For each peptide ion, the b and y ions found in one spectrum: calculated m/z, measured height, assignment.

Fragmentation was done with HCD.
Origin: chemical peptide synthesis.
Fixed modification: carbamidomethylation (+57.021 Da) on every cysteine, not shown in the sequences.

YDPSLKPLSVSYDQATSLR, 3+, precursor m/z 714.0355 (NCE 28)
175.12 22 y1
279.10 65 b2
375.24 28 y3
476.28 73 y4
477.24 7 y8²⁺
547.32 70 y5
576.27 7 b5
594.32 34 b11²⁺
675.38 63 y6
718.87 9 y13²⁺
782.92 9 y14²⁺
790.41 93 y7
882.98 9 y16²⁺
931.50 100 y17²⁺
953.47 48 y8
989.02 7 y18²⁺
1001.53 9 b9
1040.50 68 y9
1100.60 7 b10
1139.57 7 y10
1187.63 17 b11
1226.60 11 y11
1436.74 35 y13

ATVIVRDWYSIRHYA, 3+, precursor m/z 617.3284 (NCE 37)
173.09 24 b2
253.12 10 y2
272.16 4 b3
385.24 3 b4
390.18 15 y3
546.28 8 y4
659.36 7 y5
683.84 8 y10²⁺
730.90 11 b12²⁺
733.37 43 y11²⁺
746.39 31 y6
755.44 12 b7
789.91 100 y12²⁺
839.45 76 y13²⁺
889.97 21 y14²⁺
909.46 12 y7
941.52 4 b8
1095.54 13 y8
1210.56 9 y9

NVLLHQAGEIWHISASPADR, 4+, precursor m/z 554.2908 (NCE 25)
175.12 2 y1
214.12 13 b2
229.62 4 y4²⁺
327.20 2 b3
361.18 1 y3
458.24 6 y4
477.24 4 y9²⁺
545.27 3 y5
546.61 1 y15³⁺
570.28 4 y10²⁺
592.29 26 y16³⁺
616.30 2 y6
618.66 1 b17³⁺
626.83 3 y11²⁺
629.99 28 y17³⁺
667.68 100 y18³⁺
691.35 2 y12²⁺
700.70 6 y19³⁺
703.34 14 y7
719.86 9 y13²⁺
755.38 7 y14²⁺
816.42 6 y8
819.41 8 y15²⁺
887.93 4 y16²⁺
953.48 2 y9

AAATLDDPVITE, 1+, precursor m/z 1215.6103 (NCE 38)
143.08 100 b2
148.06 11 y1
214.12 83 b3
249.11 57 y2
315.17 91 b4
362.19 14 y3
428.25 14 b5
461.26 1 y4
543.28 19 b6
558.31 8 y5
658.30 8 b7
755.36 3 b8
854.43 2 b9

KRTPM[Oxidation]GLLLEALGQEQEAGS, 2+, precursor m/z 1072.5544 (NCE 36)
106.05 18 y1
163.07 28 y2
234.11 46 y3
285.20 35 b2
363.15 17 y4
386.25 35 b3
491.21 46 y5
578.33 41 b10²⁺
613.85 99 b11²⁺
630.34 28 b5
670.39 44 b12²⁺
687.36 32 b6
698.90 16 b13²⁺
762.93 46 b14²⁺
800.44 68 b7
827.45 78 b15²⁺
891.48 100 b16²⁺
913.53 68 b8
956.00 75 b17²⁺
991.52 52 b18²⁺
1026.61 60 b9
1155.66 77 b10
1226.69 51 b11
1339.78 73 b12
1396.80 16 b13

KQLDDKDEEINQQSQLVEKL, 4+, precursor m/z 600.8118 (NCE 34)
132.10 46 y1
243.14 8 b4²⁺
244.66 4 y4²⁺
257.16 10 b2
260.20 100 y2
301.20 5 y5²⁺
364.70 6 b6²⁺
370.24 17 b3
389.24 62 y3
422.21 14 b7²⁺
485.27 23 b4
486.24 10 b12³⁺
486.74 16 b8²⁺
488.31 52 y4
551.26 96 b9²⁺
557.93 10 b14³⁺
601.39 73 y5
607.80 55 b10²⁺
639.33 9 y16³⁺
664.82 38 b11²⁺
677.67 5 y17³⁺
714.89 4 y12²⁺
715.36 19 y18³⁺
728.39 4 b6
728.85 20 b12²⁺
729.45 11 y6
779.41 13 y13²⁺
792.88 7 b13²⁺
816.48 31 y7
836.92 7 y14²⁺
843.42 13 b7
900.42 4 b15²⁺
944.54 4 y8
972.46 3 b8
1101.51 7 b9
1214.59 5 b10